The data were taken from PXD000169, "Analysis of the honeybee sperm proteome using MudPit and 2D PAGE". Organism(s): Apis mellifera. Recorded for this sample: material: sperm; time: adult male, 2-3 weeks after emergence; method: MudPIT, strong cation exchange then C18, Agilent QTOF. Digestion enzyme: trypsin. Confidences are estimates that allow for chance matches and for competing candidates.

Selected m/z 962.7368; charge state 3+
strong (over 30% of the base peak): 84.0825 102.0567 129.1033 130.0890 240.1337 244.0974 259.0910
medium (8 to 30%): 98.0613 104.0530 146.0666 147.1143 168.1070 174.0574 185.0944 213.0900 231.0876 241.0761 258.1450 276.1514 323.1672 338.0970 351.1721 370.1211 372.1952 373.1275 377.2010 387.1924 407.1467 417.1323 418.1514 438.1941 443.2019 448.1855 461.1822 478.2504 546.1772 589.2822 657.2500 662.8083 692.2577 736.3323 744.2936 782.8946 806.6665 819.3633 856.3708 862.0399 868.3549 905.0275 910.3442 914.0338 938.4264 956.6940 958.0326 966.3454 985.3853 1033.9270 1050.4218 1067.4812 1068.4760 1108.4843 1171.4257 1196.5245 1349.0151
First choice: [Acetyl]-MENEKNEEEEEEKEETTEETTEK - 99%
PTMs: acetylation on the N-terminus
Formula: C114H180N28O57S
Mass error: +4.1 ppm
Bonds covered: 15 of 22
Protein match: Smoothelin-like protein 1 (LOC100578576, A0A7M7MGX2)
Residues: 1-23
Interpreted peaks: y1-H2O at 129.1033 | imm K-NH3 at 84.0825 | imm E at 102.0567 | y1-NH3 at 130.0890 | y11++ at 662.8083 | y10 at 1196.5245 | y1 at 147.1143 | y2-H2O at 258.1450 | a1 at 146.0666 | y4 at 478.2504 | b1 at 174.0574 | y21+++ at 862.0399 | y14++ at 856.3708 | y7-H2O at 819.3633 | b14++ at 910.3442 | y2 at 276.1514 | b3 at 417.1323 | y3 at 377.2010 | y9 M+1 at 1068.4760 | y9 at 1067.4812 | b4 at 546.1772 | y9-NH3 at 1050.4218 | imm M at 104.0530 | y16++ at 985.3853 | y8 at 938.4264 | EETT internal at 461.1822 | y5-H2O at 589.2822 | parent-H2O+++ at 956.6940 | y6 at 736.3323 | b15-NH3++ at 966.3454 | ENE internal at 373.1275 | b5-NH3 at 657.2500